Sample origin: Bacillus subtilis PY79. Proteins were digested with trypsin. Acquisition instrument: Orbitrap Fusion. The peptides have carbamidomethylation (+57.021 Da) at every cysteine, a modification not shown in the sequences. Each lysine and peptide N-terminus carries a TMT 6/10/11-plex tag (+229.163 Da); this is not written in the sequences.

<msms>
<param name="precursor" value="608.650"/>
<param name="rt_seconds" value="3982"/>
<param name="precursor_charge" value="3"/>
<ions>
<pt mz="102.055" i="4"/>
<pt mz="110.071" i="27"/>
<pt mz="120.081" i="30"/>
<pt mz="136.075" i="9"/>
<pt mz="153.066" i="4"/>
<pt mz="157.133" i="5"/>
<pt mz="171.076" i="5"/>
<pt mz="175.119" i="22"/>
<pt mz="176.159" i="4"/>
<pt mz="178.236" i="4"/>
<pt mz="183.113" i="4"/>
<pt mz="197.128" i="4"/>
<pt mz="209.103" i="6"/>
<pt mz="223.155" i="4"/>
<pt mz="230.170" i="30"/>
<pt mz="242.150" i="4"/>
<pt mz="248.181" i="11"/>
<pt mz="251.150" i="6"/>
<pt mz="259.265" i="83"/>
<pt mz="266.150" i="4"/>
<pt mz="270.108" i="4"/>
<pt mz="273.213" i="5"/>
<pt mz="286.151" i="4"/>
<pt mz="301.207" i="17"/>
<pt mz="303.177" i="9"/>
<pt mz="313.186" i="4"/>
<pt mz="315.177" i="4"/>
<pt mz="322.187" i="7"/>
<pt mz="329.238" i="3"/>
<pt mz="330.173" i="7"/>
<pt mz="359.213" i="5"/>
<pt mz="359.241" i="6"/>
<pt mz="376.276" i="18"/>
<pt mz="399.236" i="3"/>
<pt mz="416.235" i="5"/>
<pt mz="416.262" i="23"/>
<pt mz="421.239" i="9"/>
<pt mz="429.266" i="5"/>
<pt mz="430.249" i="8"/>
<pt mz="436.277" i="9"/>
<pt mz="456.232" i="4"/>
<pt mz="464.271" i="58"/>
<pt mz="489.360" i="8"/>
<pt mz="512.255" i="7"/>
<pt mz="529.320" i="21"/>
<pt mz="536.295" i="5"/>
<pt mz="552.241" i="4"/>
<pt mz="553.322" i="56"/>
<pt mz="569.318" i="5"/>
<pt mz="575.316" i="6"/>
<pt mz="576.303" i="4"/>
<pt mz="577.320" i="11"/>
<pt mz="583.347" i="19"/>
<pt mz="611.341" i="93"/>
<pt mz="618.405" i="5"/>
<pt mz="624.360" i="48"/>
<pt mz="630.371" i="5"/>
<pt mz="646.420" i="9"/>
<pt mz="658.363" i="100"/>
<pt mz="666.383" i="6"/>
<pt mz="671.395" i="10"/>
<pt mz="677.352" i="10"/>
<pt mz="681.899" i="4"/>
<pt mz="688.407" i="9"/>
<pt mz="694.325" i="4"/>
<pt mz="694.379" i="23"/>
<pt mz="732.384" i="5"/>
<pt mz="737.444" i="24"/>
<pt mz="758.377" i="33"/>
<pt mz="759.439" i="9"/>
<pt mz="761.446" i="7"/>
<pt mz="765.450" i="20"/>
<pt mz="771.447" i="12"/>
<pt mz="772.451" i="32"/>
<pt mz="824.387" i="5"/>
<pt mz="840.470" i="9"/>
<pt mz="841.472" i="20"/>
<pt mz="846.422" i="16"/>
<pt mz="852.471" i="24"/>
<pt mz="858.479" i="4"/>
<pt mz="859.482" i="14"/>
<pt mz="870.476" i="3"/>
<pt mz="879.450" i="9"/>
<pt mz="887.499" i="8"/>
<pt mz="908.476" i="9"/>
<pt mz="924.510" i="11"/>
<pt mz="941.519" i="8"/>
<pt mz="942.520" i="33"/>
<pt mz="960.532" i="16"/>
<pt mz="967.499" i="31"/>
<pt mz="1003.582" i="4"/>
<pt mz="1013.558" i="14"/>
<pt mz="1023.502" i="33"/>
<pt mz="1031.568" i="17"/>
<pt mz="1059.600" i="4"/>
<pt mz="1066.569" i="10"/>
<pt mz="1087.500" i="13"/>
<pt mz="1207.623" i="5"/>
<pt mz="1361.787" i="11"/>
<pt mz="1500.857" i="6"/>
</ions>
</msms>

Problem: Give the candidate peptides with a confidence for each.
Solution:
- AYFM[+15.9949]VDDLAHLQR (almost certain, 99%)

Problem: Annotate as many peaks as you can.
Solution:
ion	m/z
b3	611.341
b2	464.271
y4	553.322
y5	624.360
b4	758.377
b7-CH4SO	1023.502
y8	967.499
Imm-F	120.081
cleaved tag	230.170
Imm-H	110.071
y7	852.471
y6	737.444
b4-CH4SO	694.379
y3	416.262
y1	175.119
a3	583.347
b1	301.207
b7	1087.500
y9	1066.569
y2	303.177
a2	436.277
Imm-Y	136.075
b6-CH4SO	908.476
int LAH	322.187
y4-NH3	536.295
a1	273.213
b9-CH4SO	1207.623
y2-NH3	286.151
y3-NH3	399.236
Likely interfering peptide: AQM[+15.9949]TM[+15.9949]IQAITDALR/3 at m/z 608.66, with y3 359.241, b2 429.266, y5 575.316, b3 576.303, b4 677.352, y7 759.439, b5 824.387, y8 887.499